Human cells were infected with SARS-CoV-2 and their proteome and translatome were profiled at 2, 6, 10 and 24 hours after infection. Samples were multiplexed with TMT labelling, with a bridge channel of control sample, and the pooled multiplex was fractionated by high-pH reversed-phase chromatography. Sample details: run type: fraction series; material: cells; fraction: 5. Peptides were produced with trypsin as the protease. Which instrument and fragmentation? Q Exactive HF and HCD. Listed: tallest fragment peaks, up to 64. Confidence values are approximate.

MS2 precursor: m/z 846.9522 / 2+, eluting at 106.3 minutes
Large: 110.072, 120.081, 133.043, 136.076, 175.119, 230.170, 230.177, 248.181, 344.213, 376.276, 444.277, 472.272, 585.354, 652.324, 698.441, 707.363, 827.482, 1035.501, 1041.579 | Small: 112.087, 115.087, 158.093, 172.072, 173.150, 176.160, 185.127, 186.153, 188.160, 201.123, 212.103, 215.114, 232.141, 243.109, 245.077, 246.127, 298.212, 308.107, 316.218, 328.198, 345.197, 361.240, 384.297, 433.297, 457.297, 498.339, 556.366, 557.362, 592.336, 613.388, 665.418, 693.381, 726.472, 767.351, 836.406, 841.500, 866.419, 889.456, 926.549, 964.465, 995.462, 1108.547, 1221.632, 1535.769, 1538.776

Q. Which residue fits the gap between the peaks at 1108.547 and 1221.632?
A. Here the gap is 113.085, a match for leucine or isoleucine (L/I) with its residue mass of 113.084.

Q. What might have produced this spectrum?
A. [TMT6plex]-NQLLEVDFC[Carbamidomethyl]IGR
Est. probability: 0.99

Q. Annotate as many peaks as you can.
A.
y1: 175.119
y2: 232.141
y5: 652.324
y6: 767.351
y7: 866.419
y8: 995.462
y9: 1108.547
y10: 1221.632
b1: 344.213
b2: 472.272
b3: 585.354
b4: 698.441
b5: 827.482
b6: 926.549
b7: 1041.579
y1-17: 158.093
y2-17: 215.114
y3-17: 328.198
a1: 316.218
a2: 444.277
a3: 557.362
internal FC[Carbamidomethyl]: 308.107
imm. R-17: 112.087
imm. F: 120.081
imm. C(cam): 133.043
tag ion: 230.170